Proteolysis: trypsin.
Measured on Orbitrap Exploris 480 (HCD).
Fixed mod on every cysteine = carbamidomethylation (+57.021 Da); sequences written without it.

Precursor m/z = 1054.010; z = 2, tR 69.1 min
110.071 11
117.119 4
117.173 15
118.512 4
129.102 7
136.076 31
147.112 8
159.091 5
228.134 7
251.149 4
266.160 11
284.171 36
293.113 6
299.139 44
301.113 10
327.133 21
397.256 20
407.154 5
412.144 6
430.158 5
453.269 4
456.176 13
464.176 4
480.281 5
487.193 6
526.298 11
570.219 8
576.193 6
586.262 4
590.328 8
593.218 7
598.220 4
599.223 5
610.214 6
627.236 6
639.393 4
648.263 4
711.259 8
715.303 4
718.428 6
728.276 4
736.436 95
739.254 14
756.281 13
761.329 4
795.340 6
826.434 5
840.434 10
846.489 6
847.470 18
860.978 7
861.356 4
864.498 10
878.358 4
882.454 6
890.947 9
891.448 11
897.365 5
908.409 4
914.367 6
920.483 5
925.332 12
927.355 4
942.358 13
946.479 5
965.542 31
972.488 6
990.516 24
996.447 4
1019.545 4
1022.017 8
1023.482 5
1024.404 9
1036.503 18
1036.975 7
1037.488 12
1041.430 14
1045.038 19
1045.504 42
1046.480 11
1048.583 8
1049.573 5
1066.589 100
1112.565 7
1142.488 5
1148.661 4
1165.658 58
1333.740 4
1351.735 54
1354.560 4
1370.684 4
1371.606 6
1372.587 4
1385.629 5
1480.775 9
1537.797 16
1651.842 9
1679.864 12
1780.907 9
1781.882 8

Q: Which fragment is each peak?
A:
147.112 → y1
284.171 → y2
397.256 → y3
526.298 → y4
736.436 → y6
864.498 → y7
965.542 → y8
1066.589 → y9
1165.658 → y10
1351.735 → y11
1480.775 → y12
1537.797 → y13
1651.842 → y14
826.434 → y14^2
890.947 → y15^2
972.488 → y16^2
327.133 → b2
456.176 → b3
570.219 → b4
627.236 → b5
756.281 → b6
942.358 → b7
1041.430 → b8
1142.488 → b9
129.102 → y1-H2O
266.160 → y2-H2O
718.428 → y6-H2O
846.489 → y7-H2O
847.470 → y7-NH3
1048.583 → y9-H2O
1049.573 → y9-NH3
610.214 → b5-NH3
739.254 → b6-NH3
925.332 → b7-NH3
1024.404 → b8-NH3
1354.560 → b11-NH3
299.139 → a2
914.367 → a7
1045.504 → p-NH3^2
251.149 → IH internal
293.113 → YE internal
301.113 → ENG internal
407.154 → YEN internal
430.158 → ENGE internal
453.269 → PLEI internal
464.176 → YENG internal
487.193 → NGEW internal
590.328 → PLEIH internal
110.071 → H immonium
136.076 → Y immonium
159.091 → W immonium
891.448 → y15^2+i

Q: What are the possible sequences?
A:
#1 YYENGEWVTTQPLEIHK (0.99)

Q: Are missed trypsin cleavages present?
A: Count: 0.

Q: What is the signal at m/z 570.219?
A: The signal at m/z 570.219 corresponds to b4, namely the first 4 residues (YYEN), charge 1+.

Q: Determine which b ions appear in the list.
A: b2, b3, b4, b5, b6, b7, b8 and b9.

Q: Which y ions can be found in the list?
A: y1, y2, y3, y4, y6, y7, y8, y9, y10, y11, y12, y13, y14, y15 and y16.